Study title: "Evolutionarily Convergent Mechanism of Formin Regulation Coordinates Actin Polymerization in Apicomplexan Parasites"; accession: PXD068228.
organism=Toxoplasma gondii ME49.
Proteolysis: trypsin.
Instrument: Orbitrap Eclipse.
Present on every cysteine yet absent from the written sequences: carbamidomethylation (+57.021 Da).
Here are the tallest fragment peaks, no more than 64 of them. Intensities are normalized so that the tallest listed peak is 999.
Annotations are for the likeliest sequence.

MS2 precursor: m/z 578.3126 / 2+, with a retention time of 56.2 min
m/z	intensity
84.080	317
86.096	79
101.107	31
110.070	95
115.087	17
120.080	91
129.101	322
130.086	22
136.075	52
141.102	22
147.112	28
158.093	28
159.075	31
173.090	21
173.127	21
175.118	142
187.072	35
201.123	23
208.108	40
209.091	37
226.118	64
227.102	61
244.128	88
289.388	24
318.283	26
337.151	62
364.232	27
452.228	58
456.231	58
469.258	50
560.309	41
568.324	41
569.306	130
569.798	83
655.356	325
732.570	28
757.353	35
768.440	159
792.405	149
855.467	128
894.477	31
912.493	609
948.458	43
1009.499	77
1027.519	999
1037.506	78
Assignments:
| m/z | ion |
|---|---|
| 175.12 | y1 +R |
| 469.26 | y3 +FF |
| 568.32 | y4 +V |
| 655.36 | y5 +S |
| 768.44 | y6 +I |
| 855.47 | y7 +S |
| 912.49 | y8 +G |
| 1027.52 | y9 +D |
| 244.13 | b2 +KD |
| 158.09 | y1-NH3 |
| 452.23 | y3-NH3 |
| 894.48 | y8-H2O |
| 226.12 | b2-H2O |
| 227.10 | b2-NH3 |
| 101.11 | a1 |
| 569.31 | prec-H2O^2 |
| 569.80 | prec-NH3^2 |
| 173.13 | int(SI-CO) |
| 201.12 | int(SI) |
| 84.08 | immonium K-NH3 |
| 86.10 | immonium L/I |
| 120.08 | immonium F |
Rank 1: KDGSISVFFR, high
Modified residues: none
Formula: C53H82N14O15
Theoretical neutral mass: 1154.6084 Da
Precursor mass error: +1.9 ppm
Cleavages seen: 8 of 9
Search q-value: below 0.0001
Protein: Uncharacterized protein (TGME49_225690, S8G5U5)
Location: 1119-1128
Order taken from the database: none